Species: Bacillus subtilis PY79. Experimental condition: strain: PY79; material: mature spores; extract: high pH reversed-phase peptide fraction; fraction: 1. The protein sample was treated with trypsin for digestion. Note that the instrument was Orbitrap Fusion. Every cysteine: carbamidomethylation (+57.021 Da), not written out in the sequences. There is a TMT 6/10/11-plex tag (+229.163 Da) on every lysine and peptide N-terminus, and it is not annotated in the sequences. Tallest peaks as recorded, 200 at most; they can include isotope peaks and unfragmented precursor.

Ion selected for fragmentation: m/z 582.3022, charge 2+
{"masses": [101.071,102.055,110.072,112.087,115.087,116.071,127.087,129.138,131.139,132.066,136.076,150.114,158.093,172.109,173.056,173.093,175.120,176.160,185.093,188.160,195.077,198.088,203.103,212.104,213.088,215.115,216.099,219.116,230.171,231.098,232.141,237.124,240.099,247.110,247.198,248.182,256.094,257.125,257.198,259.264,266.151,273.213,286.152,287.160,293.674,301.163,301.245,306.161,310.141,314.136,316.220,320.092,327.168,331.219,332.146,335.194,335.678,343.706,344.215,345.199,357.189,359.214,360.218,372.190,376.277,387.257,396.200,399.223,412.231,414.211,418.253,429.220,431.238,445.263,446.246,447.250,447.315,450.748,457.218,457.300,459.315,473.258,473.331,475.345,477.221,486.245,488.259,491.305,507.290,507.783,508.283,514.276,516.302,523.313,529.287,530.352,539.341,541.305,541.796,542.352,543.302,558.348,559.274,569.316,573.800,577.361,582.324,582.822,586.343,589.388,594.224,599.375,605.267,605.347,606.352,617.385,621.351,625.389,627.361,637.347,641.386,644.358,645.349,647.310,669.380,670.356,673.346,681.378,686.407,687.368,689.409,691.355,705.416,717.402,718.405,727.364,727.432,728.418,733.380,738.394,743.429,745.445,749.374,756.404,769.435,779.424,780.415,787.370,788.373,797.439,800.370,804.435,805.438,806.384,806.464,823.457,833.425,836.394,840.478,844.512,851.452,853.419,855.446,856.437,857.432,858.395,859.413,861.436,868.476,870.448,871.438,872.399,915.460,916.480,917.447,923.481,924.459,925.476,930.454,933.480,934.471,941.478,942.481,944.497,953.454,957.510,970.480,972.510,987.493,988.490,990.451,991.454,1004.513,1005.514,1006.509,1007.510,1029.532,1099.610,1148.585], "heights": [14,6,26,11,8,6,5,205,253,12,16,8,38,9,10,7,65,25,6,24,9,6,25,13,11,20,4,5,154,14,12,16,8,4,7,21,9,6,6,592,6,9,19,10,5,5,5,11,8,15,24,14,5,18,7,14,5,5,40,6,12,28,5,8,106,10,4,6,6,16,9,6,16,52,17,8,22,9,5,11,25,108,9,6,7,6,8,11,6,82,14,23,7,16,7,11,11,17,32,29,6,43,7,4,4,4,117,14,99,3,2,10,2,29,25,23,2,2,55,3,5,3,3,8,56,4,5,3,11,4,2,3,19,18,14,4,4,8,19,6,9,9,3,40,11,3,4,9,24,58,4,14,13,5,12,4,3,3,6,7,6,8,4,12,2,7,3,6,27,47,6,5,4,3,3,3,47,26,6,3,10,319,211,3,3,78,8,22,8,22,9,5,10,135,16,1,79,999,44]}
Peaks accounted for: y1 at 175.120; y2 at 232.141; y4 at 431.238; y6 at 691.355; b1 at 344.215; b2 at 473.258; b3 at 586.343; b4 at 733.380; b5 at 861.436; y1-NH3 at 158.093; y2-NH3 at 215.115; y3-NH3 at 286.152; y4-NH3 at 414.211; y5-CH4SO at 514.276; y6-CH4SO at 627.361; y7-CH4SO at 756.404; b3-NH3 at 569.316; b4-CH4SO at 669.380; b5-CH4SO at 797.439; b6-CH4SO at 868.476; a1 at 316.220; a2 at 445.263; a3 at 558.348; precursor-NH3++ at 573.800; imm Q at 101.071; imm E at 102.055; imm R-NH3 at 112.087; cleaved tag at 230.171; tag reporter at 129.138; tag reporter at 131.139
Peptide call: NELM(ox)QAGR 90%
Modified residues: oxidation on M4; Matched intensity: 26%; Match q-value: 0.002; Neutral mass: 1162.590 Da; Order not fixed by the main ion series: none